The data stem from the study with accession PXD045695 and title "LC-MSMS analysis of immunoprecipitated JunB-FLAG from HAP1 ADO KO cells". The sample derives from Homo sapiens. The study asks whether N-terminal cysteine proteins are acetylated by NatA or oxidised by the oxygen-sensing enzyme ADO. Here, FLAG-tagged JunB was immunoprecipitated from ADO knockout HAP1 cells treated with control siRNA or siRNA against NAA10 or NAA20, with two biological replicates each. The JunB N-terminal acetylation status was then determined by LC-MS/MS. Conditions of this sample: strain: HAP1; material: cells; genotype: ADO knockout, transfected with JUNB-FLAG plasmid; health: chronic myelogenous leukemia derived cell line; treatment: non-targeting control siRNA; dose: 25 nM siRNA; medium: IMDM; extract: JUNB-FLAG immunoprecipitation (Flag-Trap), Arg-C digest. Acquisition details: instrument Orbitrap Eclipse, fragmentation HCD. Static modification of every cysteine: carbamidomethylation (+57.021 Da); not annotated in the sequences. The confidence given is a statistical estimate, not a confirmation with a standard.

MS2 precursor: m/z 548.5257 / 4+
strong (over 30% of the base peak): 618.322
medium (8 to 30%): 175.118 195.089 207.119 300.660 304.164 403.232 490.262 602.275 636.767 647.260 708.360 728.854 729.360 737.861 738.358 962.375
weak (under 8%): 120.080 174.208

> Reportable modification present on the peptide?
Modifications to report: none.

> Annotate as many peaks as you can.
m/z 175.12: y1 +R
m/z 304.16: y2 +E
m/z 403.23: y3 +V
m/z 490.26: y4 +S
m/z 618.32: y6 +AG
m/z 195.09: b2 +GH
m/z 647.26: b6
m/z 962.38: b9 +GEE
m/z 602.28: b11++ +KL
m/z 737.86: b14++ +IAS
m/z 300.66: y6-H2O++
m/z 728.85: b14-H2O++
m/z 729.36: b14-H2O++ isotope
m/z 738.36: b14++ isotope

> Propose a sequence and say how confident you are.
GHGTYMGEEKLIASVAGSVER (0.99)

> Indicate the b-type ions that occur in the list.
b2, b6, b9, b11 and b14.

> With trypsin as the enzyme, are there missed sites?
1 missed, following K10.

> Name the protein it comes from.
Exosome complex component RRP4 (EXOSC2, Q13868), residues 42 to 62.

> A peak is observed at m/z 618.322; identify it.
The ion observed at m/z 618.322 is y6. It represents the last 6 residues (AGSVER), charge 1+.